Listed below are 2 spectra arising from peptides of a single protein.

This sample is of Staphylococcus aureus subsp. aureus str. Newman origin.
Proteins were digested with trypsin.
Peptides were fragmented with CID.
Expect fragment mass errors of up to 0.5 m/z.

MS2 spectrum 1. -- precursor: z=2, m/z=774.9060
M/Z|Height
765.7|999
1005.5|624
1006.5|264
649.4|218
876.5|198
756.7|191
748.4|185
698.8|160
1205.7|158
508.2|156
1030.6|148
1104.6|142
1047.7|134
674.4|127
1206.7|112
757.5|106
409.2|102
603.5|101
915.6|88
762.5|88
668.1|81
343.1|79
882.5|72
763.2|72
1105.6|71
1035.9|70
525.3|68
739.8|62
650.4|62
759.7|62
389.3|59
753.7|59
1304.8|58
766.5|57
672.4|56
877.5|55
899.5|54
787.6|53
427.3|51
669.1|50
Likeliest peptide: FNEKDQLAVDTLR 99%
Fragment annotation: 389.3 = y3, 603.5 = y5, 674.4 = y6, 762.5 = b6, 765.7 = precursor-H2O 2+, 787.6 = y7, 915.6 = y8, 1030.6 = y9

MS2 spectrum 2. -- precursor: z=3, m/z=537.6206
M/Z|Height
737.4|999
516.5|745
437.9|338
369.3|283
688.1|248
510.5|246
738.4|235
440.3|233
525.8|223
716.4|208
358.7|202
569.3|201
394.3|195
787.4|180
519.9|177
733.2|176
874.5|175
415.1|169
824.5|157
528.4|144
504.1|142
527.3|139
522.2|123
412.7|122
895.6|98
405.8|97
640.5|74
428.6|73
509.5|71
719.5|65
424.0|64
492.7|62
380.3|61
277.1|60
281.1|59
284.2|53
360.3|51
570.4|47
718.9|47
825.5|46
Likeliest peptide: RVAIEM(+15.99)ASPLGWHK 99%
Fragment annotation: 284.2 = y2, 358.7 = b6 2+, 369.3 = y6 2+, 394.3 = b7 2+, 412.7 = y7 2+, 437.9 = b8 2+, 440.3 = b4, 522.2 = y9 2+, 527.3 = y4, 569.3 = b5, 570.4 = b5 isotope, 640.5 = y5, 716.4 = b6, 718.9 = y13-H2O 2+, 733.2 = b13 2+, 737.4 = y6, 738.4 = y6 isotope, 787.4 = b7, 824.5 = y7, 825.5 = y7 isotope, 874.5 = b8, 895.6 = y8

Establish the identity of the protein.
Transketolase (tkt, P66962).

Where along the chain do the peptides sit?
FNEKDQLAVDTLR (2-14), RVAIEMASPLGWHK (608-621).

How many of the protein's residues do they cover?
Of 662 residues, they cover 27 (4%).